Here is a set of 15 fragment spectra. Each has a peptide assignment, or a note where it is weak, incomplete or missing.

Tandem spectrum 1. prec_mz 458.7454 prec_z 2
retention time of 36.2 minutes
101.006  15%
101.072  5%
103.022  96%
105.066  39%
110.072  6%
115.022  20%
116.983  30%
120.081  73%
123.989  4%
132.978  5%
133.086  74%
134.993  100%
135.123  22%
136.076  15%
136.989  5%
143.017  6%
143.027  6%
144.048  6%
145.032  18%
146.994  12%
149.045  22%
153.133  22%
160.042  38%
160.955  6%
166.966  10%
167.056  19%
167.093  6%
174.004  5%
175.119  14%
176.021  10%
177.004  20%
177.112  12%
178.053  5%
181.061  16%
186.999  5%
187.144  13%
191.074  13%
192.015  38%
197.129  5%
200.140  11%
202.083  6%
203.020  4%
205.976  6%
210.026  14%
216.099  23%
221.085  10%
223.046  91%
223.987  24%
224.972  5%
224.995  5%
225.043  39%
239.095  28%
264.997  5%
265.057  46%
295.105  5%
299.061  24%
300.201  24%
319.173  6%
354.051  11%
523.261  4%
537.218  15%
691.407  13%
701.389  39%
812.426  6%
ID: SQNSSLFK[Label:13C(6)] (long shot)
Peak annotations:
  153.133 y1
  300.201 y2
  701.389 y6
  216.099 b2
  135.123 y1-18
  812.426 y7-17
  101.072 immonium Q
  120.081 immonium F

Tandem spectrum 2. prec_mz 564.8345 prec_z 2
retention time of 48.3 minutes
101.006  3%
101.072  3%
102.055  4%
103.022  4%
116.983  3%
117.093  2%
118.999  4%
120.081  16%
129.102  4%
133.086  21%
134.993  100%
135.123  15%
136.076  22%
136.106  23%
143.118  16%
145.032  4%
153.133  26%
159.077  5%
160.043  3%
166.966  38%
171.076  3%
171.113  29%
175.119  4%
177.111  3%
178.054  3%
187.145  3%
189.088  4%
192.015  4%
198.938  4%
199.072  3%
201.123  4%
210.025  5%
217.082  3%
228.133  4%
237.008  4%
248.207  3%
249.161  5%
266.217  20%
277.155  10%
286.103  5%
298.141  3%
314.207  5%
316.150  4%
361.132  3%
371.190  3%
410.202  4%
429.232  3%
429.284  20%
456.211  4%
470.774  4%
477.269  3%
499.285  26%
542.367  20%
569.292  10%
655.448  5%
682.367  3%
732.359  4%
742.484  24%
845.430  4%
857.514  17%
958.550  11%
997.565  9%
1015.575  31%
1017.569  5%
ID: LGTDSILYLK[Label:13C(6)] (near certain)
PTMs: a heavy SILAC label on K10 | Share of listed intensity explained: 60% | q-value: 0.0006 | Organism: Mus musculus | Order taken from the database: none
Peak annotations:
  153.133 y1
  266.217 y2
  429.284 y3
  542.367 y4
  655.448 y5
  742.484 y6
  857.514 y7
  958.550 y8
  1015.575 y9
  171.113 b2
  135.123 y1-18
  136.106 y1-17
  248.207 y2-18
  470.774 y8-18^2
  997.565 y9-18
  499.285 y9-18^2
  456.211 b5-18
  569.292 b6-18
  682.367 b7-18
  845.430 b8-18
  143.118 a2
  159.077 int. GT
  189.088 int. TD-28
  199.072 int. TD-18
  201.123 int. SI
  217.082 int. TD
  249.161 int. LY-28
  277.155 int. LY
  298.141 int. DSI-18
  314.207 int. SIL
  316.150 int. DSI
  429.232 int. DSIL
  477.269 int. SILY
  136.076 immonium Y

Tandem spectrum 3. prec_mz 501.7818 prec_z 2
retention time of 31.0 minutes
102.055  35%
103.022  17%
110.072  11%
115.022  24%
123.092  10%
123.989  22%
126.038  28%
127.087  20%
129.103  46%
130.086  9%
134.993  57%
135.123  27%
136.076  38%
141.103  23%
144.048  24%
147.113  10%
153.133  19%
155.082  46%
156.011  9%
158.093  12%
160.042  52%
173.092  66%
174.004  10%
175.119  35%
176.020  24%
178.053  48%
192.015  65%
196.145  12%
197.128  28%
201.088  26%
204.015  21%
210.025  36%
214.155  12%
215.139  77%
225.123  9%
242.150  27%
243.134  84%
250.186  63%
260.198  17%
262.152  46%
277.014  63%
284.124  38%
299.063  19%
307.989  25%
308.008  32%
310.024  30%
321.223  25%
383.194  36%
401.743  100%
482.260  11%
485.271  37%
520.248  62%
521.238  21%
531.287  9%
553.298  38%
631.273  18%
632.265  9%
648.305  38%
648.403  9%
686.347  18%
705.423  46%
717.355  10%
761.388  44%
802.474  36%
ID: AEPGEVVAPK[Label:13C(6)] (near certain)
PTMs: a heavy SILAC label on K10 | Share of listed intensity explained: 22% | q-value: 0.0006 | Organism: Mus musculus | Order taken from the database: A1-E2, E5-V7
Peak annotations:
  153.133 y1
  250.186 y2
  321.223 y3
  648.403 y6
  705.423 y7
  802.474 y8
  401.743 y8^2
  201.088 b2
  135.123 y1-18
  173.092 a2
  102.055 immonium E

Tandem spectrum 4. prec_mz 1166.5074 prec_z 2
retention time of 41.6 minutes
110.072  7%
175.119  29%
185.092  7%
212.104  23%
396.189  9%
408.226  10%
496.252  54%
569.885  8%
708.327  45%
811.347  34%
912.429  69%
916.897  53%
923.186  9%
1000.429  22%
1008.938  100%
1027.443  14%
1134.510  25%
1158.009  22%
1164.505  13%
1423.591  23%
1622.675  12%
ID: LSDPSPNPTGSDHN[Deamidated]GFPDSSFR (very likely)
PTMs: deamidation on N14 | Share of listed intensity explained: 89% | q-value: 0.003 | Organism: Mus musculus | Order taken from the database: L1-D3, P4-S5, P6-N7, P8-T9, G10-D12, G15-F16, P17-D18, S19-F21
Peak annotations:
  175.119 y1
  496.252 y4
  708.327 y6
  912.429 y8
  1027.443 y9
  1164.505 y10
  1423.591 y13
  811.347 y15^2
  916.897 y17^2
  1008.938 y19^2
  1000.429 y19-17^2
  1158.009 precursor-17^2
  185.092 int. PS
  212.104 int. PN
  396.189 int. PSPN
  110.072 immonium H

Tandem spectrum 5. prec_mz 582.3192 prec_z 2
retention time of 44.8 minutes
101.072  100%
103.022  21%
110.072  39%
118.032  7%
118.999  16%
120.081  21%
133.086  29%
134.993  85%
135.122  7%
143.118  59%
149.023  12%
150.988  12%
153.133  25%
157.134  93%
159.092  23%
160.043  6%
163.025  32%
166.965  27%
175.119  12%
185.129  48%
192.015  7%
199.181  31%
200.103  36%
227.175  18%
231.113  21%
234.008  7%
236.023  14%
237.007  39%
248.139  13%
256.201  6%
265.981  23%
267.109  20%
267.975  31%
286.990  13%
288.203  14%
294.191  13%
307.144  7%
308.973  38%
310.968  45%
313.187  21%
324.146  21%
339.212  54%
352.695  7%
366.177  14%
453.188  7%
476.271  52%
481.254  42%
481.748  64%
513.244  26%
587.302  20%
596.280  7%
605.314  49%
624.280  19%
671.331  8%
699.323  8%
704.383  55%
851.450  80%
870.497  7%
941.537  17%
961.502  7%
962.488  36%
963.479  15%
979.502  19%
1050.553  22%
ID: LAQFVEHWK[Label:13C(6)] (near certain)
PTMs: a heavy SILAC label on K9 | Share of listed intensity explained: 58% | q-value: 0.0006 | Organism: Mus musculus | Order taken from the database: none
Peak annotations:
  153.133 y1
  339.212 y2
  476.271 y3
  605.314 y4
  704.383 y5
  352.695 y5^2
  851.450 y6
  979.502 y7
  1050.553 y8
  185.129 b2
  313.187 b3
  135.122 y1-18
  587.302 y4-18
  961.502 y7-18
  962.488 y7-17
  481.254 y7-18^2
  481.748 y7-17^2
  157.134 a2
  200.103 int. AQ
  267.109 int. EH
  324.146 int. HW
  366.177 int. VEH
  453.188 int. EHW
  513.244 int. FVEH
  101.072 immonium Q
  110.072 immonium H
  120.081 immonium F
  159.092 immonium W

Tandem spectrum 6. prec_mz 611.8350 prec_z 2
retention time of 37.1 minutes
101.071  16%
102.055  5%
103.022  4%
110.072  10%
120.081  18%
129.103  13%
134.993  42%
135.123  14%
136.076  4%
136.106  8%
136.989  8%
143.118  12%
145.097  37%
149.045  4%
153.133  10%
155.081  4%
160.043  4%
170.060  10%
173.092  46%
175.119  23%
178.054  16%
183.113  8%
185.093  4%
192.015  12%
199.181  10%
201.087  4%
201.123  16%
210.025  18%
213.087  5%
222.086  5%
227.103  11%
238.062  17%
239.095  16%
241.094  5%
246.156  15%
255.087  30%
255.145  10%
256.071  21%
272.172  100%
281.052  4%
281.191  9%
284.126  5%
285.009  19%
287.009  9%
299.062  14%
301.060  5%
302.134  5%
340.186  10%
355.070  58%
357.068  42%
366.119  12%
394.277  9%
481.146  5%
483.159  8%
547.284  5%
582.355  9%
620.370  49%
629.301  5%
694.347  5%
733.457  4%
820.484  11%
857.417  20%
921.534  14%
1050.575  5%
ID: TAETSLPEIQK[Label:13C(6)] (near certain)
PTMs: a heavy SILAC label on K11 | Share of listed intensity explained: 27% | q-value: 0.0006 | Organism: Mus musculus | Order taken from the database: T1-A2, P7-E8
Peak annotations:
  153.133 y1
  281.191 y2
  394.277 y3
  620.370 y5
  733.457 y6
  820.484 y7
  921.534 y8
  1050.575 y9
  173.092 b2
  302.134 b3
  135.123 y1-18
  136.106 y1-17
  155.081 b2-18
  284.126 b3-18
  145.097 a2
  340.186 int. LPE
  101.071 immonium Q
  102.055 immonium E

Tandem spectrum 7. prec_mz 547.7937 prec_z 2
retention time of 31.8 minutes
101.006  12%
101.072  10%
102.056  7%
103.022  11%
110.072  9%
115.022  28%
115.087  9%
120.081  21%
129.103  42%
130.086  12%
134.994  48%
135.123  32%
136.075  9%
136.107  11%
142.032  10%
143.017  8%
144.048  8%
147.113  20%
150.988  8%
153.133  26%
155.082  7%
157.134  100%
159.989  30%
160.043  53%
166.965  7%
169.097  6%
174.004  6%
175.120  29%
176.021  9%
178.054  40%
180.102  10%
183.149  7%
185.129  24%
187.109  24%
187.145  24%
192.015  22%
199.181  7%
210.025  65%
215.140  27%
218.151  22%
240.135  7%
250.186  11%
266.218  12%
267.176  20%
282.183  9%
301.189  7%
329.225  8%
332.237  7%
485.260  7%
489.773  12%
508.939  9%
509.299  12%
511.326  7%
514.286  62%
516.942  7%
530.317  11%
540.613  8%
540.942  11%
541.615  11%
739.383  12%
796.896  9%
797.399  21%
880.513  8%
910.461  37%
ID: AIGNTELENK[Label:13C(6)] (likely)
Peak annotations:
  153.133 y1
  267.176 y2
  509.299 y4
  910.461 y8
  185.129 b2
  135.123 y1-18
  136.107 y1-17
  157.134 a2
  102.056 immonium E

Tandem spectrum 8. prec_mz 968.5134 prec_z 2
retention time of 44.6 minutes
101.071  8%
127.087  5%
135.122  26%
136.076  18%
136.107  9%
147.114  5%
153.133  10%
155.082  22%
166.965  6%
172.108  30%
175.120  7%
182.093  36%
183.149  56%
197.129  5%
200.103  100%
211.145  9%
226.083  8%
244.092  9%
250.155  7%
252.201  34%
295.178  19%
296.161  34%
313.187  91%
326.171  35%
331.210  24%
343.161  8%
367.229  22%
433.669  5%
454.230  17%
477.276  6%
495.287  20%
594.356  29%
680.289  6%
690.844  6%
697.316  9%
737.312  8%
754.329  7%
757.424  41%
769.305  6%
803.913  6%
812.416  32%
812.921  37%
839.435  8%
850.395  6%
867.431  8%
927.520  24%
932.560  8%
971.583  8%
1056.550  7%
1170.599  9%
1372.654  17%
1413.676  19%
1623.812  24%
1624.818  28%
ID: QAIPLDQNEGIYVQDVK[Label:13C(6)] (near certain)
PTMs: a heavy SILAC label on K17 | Share of listed intensity explained: 83% | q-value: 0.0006 | Organism: Mus musculus | Order taken from the database: Q1-A2, P4-L5, D6-Q7, G10-I11
Peak annotations:
  153.133 y1
  252.201 y2
  367.229 y3
  495.287 y4
  594.356 y5
  757.424 y6
  927.520 y8
  1056.550 y9
  1170.599 y10
  1413.676 y12
  1623.812 y14
  812.416 y14^2
  200.103 b2
  313.187 b3
  135.122 y1-18
  136.107 y1-17
  477.276 y4-18
  803.913 y14-17^2
  182.093 b2-18
  295.178 b3-18
  296.161 b3-17
  101.071 a1
  172.108 a2
  183.149 int. IP-28
  211.145 int. IP
  244.092 int. DQ
  326.171 int. PLD
  343.161 int. VQD
  454.230 int. PLDQ
  697.316 int. PLDQNE
  136.076 immonium Y
  812.921 y14^2 iso1
  1624.818 y14 iso1

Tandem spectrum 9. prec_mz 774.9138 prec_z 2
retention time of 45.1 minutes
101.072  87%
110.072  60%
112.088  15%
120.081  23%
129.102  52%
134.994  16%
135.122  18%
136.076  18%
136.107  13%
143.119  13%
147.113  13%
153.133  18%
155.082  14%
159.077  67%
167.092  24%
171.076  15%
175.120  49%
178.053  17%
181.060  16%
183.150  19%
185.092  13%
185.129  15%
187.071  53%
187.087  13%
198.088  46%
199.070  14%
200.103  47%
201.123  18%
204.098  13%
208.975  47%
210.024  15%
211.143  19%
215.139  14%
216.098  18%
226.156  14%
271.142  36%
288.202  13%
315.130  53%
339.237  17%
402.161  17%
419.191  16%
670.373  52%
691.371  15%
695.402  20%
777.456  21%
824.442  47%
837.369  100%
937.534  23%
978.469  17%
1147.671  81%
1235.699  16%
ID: DAQSPLLEVDAASVK[Label:13C(6)] (near certain)
PTMs: a heavy SILAC label on K15 | Share of listed intensity explained: 35% | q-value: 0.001 | Organism: Mus musculus | Order taken from the database: D1-A2, P5-L6, V9-A12, S13-V14
Peak annotations:
  153.133 y1
  339.237 y3
  695.402 y7
  824.442 y8
  937.534 y9
  1147.671 y11
  187.071 b2
  315.130 b3
  402.161 b4
  135.122 y1-18
  136.107 y1-17
  159.077 a2
  101.072 immonium Q

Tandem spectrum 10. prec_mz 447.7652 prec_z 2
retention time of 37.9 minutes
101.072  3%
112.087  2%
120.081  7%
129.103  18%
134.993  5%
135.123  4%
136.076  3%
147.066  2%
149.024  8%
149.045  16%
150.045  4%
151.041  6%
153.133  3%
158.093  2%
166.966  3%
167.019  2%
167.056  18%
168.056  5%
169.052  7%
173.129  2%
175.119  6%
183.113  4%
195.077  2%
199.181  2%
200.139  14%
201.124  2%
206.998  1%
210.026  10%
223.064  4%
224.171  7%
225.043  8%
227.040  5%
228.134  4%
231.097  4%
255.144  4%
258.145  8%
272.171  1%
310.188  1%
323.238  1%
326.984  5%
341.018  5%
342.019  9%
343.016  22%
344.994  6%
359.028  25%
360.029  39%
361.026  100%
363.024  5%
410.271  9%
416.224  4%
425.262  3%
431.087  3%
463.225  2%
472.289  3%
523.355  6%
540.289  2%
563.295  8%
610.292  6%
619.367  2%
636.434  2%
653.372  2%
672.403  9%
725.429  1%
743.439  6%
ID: EEILSVAK[Label:13C(6)] (very likely)
PTMs: a heavy SILAC label on K8 | Share of listed intensity explained: 8% | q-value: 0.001 | Organism: Mus musculus | Order taken from the database: none
Peak annotations:
  153.133 y1
  224.171 y2
  323.238 y3
  410.271 y4
  523.355 y5
  636.434 y6
  135.123 y1-18
  231.097 a2

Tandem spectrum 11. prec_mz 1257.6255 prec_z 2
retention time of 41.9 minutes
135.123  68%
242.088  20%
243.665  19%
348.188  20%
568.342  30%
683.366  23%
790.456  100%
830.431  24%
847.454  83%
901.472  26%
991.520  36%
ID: LK[Label:13C(6)]DLNSQADSLM[Oxidation]TSSAFDTSQVK[Label:13C(6)] (toss-up)
Peak annotations:
  568.342 y5
  683.366 y6
  830.431 y7
  901.472 y8
  991.520 b9
  135.123 y1-18

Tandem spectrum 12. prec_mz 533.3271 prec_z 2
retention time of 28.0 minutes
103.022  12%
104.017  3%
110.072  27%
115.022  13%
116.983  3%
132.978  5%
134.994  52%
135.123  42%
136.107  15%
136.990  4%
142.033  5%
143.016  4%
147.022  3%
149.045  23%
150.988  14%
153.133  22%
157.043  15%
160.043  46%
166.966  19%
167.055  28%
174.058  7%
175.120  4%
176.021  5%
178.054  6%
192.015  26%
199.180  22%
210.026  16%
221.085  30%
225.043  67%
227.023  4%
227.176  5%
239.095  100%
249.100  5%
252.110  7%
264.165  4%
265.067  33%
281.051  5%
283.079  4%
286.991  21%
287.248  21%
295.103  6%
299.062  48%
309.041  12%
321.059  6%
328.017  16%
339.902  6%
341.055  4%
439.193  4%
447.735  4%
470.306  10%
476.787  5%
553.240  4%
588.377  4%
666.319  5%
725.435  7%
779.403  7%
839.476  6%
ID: ILNHSVDK[Label:13C(6)]K[Label:13C(6)] (very likely)
PTMs: a heavy SILAC label on K8 and a heavy SILAC label on K9 | Share of listed intensity explained: 20% | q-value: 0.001 | Organism: Mus musculus | Order taken from the database: S5-D7
Peak annotations:
  153.133 y1
  287.248 y2
  588.377 y5
  725.435 y6
  839.476 y7
  476.787 y8^2
  227.176 b2
  779.403 b7
  135.123 y1-18
  136.107 y1-17
  199.180 a2
  110.072 immonium H

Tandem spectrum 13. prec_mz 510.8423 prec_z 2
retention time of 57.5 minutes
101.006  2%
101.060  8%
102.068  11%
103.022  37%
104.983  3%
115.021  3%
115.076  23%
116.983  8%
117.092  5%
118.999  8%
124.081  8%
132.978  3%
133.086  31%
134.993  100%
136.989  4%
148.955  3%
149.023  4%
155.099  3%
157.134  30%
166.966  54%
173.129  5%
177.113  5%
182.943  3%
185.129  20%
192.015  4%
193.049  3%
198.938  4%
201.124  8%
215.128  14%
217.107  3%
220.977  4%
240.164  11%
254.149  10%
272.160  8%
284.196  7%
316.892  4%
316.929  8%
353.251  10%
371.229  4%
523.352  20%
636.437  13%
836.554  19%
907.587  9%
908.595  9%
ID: IASLLGLLSK[Label:13C(6)] (near certain)
PTMs: a heavy SILAC label on K10 | Share of listed intensity explained: 31% | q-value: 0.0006 | Organism: Mus musculus | Order taken from the database: G6-L7, S9-K10
Peak annotations:
  240.164 y2
  353.251 y3
  523.352 y5
  636.437 y6
  836.554 y8
  907.587 y9
  185.129 b2
  272.160 b3
  254.149 b3-18
  157.134 a2
  284.196 int. LLG
  371.229 int. SLLG
  908.595 y9 iso1

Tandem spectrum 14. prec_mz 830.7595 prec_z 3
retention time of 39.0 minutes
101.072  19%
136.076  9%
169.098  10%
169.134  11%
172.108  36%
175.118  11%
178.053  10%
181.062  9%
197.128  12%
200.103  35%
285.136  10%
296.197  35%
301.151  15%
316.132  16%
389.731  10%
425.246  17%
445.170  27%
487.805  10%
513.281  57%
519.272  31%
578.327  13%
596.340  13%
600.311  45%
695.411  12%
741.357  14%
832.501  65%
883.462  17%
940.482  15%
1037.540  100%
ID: [Carbamidomethyl]-AATPVVVTAAAPAM[Oxidation]EPGPSVSPGPSR (long shot)
Peak annotations:
  175.118 y1
  513.281 y5
  600.311 y6
  883.462 y9
  940.482 y10
  1037.540 y11
  519.272 y11^2
  741.357 y15^2
  200.103 b2
  301.151 b3
  596.340 b6
  695.411 b7
  578.327 b6-18
  101.072 a1
  172.108 a2
  169.098 int. AP
  169.134 int. PV-28
  197.128 int. PV
  296.197 int. PVV
  316.132 int. PAM[Oxidation]

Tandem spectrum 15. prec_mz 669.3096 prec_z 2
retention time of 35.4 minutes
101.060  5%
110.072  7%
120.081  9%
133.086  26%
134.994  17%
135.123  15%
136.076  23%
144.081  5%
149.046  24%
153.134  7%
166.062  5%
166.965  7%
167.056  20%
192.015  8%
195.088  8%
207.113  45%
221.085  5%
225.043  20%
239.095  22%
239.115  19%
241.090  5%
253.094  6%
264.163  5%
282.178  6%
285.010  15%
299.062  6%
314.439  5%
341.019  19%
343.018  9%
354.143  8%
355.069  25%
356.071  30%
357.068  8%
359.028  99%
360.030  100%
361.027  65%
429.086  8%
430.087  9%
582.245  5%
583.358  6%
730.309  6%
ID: THDVGGYYYEK[Label:13C(6)] (likely)
Peak annotations:
  153.134 y1
  282.178 y2
  239.115 b2
  354.143 b3
  135.123 y1-18
  264.163 y2-18
  110.072 immonium H
  136.076 immonium Y

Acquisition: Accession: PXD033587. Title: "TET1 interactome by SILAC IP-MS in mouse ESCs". The specimen is from Mus musculus. The study asks whether TET1 has catalytic activity-independent functions at bivalent genes in mouse embryonic stem cells by mapping its protein interactome. FLAG-tagged TET1 immunoprecipitates were compared with empty-vector immunoprecipitates by SILAC, in two label-swapped biological replicates. FLAG immunoprecipitation, SDS elution, SDS-PAGE with 5-7 gel slices per lane, trypsin digestion; nano reverse-phase C18 LC, LTQ-Orbitrap Velos with CID; SILAC light versus heavy (Lys6 or Lys8/Arg10) label swap. Experimental condition: material: embryonic stem cells; silac mix: Tet1 FLAG IP (light) vs empty vector IP (heavy). Proteolysis was carried out with trypsin. Fragmentation was carried out by HCD, with LTQ Orbitrap Velos as the instrument.